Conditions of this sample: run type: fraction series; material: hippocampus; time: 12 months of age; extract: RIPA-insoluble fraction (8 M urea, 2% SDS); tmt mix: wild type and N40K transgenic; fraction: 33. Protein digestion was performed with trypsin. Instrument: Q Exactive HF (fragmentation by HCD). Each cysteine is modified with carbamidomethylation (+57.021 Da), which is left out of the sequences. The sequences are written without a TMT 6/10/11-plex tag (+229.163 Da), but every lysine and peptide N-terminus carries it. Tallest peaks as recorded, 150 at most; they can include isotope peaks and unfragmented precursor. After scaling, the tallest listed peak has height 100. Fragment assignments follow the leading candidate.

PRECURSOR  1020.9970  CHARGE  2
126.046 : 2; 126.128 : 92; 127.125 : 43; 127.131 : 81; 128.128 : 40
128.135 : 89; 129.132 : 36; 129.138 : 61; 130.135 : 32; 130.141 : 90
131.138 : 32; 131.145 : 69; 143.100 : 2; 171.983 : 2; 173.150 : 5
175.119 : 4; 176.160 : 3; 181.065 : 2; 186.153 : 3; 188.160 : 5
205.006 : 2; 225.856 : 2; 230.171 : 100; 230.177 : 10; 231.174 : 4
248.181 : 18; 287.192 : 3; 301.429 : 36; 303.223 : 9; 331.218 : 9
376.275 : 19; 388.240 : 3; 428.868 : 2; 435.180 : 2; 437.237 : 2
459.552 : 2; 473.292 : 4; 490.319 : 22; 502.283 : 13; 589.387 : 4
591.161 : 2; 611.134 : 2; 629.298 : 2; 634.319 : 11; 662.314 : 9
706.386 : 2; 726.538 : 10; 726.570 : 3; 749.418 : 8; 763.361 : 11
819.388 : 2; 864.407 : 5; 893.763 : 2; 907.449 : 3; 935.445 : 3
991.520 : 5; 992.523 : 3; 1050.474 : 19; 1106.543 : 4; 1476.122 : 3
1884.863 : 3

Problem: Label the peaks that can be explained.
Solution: 376.275 [y(1)]; 490.319 [y(2)]; 589.387 [y(3)]; 749.418 [y(4)]; 991.520 [y(6)]; 1106.543 [y(7)]; 331.218 [b(1)]; 388.240 [b(2)]; 502.283 [b(3)]; 662.314 [b(4)]; 763.361 [b(5)]; 864.407 [b(6)]; 935.445 [b(7)]; 1050.474 [b(8)]; 473.292 [y(2)-NH3]; 303.223 [a(1)]; 634.319 [a(4)]; 907.449 [a(7)]; 230.171 [whole tag]; 126.128 [reporter ion]; 127.125 [reporter ion]; 127.131 [reporter ion]; 128.128 [reporter ion]; 128.135 [reporter ion]; 129.132 [reporter ion]; 129.138 [reporter ion]; 130.135 [reporter ion]; 130.141 [reporter ion]; 131.138 [reporter ion]; 131.145 [reporter ion]; 231.174 [whole tag 13C]; 992.523 [y(6) 13C]

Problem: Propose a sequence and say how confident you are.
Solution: TGNCTTADQNCVNK
Chance of being right: 0.99
Other contenders: none close

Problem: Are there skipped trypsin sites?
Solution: No, none.

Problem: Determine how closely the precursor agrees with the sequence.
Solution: Expected m/z 1020.9958; deviation +1.2 ppm.

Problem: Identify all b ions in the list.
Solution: b1, b2, b3, b4, b5, b6, b7 and b8.